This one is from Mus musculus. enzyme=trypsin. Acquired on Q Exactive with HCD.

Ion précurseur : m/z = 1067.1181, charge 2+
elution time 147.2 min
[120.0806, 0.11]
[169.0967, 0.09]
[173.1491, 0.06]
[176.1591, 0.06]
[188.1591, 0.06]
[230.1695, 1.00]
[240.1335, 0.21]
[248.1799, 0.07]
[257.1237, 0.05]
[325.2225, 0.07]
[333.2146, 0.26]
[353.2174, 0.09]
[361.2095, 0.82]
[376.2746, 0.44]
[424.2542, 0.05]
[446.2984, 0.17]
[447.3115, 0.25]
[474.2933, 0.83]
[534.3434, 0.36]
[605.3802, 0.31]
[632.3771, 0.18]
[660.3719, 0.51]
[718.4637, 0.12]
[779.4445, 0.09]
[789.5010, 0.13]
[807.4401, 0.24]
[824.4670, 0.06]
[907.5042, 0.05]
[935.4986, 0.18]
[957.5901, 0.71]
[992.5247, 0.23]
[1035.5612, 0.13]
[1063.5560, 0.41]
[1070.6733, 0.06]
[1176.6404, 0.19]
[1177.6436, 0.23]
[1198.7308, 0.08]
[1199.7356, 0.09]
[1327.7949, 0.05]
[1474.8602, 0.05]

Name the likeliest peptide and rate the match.
(+229.16)-MLWFQGAIPAAIASAK(+229.16) - 0.99

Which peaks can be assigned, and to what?
120.0806 (F immonium), 169.0967 (internal-PA), 230.1695 (cleaved tag), 240.1335 (internal-PAA), 257.1237 (internal-QGA), 333.2146 (a1), 353.2174 (internal-AIPA), 361.2095 (b1), 376.2746 (y1), 424.2542 (internal-PAAIA), 446.2984 (a2), 447.3115 (y2), 474.2933 (b2), 534.3434 (y3), 605.3802 (y4), 632.3771 (a3), 660.3719 (b3), 718.4637 (y5), 779.4445 (a4), 789.5010 (y6), 807.4401 (b4), 907.5042 (a5), 935.4986 (b5), 957.5901 (y8), 992.5247 (b6), 1035.5612 (a7), 1063.5560 (b7), 1070.6733 (y9), 1176.6404 (b8), 1177.6436 (b8 isotope), 1198.7308 (y11), 1199.7356 (y11 isotope)